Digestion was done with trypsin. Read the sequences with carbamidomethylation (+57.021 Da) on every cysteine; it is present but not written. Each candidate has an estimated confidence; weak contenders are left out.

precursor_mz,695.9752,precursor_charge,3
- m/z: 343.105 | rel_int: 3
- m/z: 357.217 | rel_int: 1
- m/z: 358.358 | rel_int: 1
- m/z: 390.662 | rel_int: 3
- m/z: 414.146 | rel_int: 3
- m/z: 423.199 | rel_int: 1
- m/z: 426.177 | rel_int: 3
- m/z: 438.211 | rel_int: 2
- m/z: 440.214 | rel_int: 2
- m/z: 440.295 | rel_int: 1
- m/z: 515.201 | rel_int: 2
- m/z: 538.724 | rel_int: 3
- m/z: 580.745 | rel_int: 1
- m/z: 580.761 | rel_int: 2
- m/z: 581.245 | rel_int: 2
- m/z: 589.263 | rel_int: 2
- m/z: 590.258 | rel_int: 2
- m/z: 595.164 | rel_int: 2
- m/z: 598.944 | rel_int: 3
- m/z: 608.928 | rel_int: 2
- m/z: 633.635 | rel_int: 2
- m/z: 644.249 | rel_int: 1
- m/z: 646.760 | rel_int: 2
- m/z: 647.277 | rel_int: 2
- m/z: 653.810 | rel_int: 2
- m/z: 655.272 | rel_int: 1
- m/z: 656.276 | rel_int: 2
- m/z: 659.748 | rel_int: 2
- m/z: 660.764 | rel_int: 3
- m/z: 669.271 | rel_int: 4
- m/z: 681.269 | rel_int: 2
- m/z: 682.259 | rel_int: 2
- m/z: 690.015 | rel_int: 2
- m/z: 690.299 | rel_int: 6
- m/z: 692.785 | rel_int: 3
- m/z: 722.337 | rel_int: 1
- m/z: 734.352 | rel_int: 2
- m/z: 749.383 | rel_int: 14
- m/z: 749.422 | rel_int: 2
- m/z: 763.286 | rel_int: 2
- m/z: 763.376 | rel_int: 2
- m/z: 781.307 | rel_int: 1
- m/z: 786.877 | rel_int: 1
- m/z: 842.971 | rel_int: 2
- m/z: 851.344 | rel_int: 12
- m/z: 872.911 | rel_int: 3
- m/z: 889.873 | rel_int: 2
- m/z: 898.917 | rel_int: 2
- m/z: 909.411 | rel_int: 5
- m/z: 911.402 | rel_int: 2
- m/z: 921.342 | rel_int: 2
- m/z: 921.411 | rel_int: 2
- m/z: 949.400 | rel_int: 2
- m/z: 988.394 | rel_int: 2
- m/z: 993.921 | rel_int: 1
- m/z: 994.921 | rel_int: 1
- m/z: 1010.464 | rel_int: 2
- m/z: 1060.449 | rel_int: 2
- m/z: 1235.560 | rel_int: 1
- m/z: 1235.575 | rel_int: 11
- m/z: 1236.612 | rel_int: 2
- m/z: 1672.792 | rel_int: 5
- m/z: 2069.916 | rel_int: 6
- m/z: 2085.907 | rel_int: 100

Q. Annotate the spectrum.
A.
  749.383 y6
  909.411 y7 +C
  1010.464 y8 +T
  1235.575 y10 +PQ
  653.810 y11++ +A
  722.337 y12++ +H
  1672.792 y14 +TQ
  993.921 y16++ +Y[Phospho]A
  343.105 b2 +VY[Phospho]
  414.146 b3 +A
  390.662 b6++ +TQH
  851.344 b7 +A
  426.177 b7++
  538.724 b9++ +PQ
  589.263 b10++ +T
  669.271 b11++ +C
  763.286 b6-NH3
  580.745 b10-NH3++
  660.764 b11-NH3++
  690.299 precursor-NH3+++
  2085.907 precursor
  438.211 int ATQH
  440.214 int PVQD
  581.245 b10-NH3++ M+1

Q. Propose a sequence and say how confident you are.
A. VY[Phospho]ATQHAPQTCPVQDYK, secure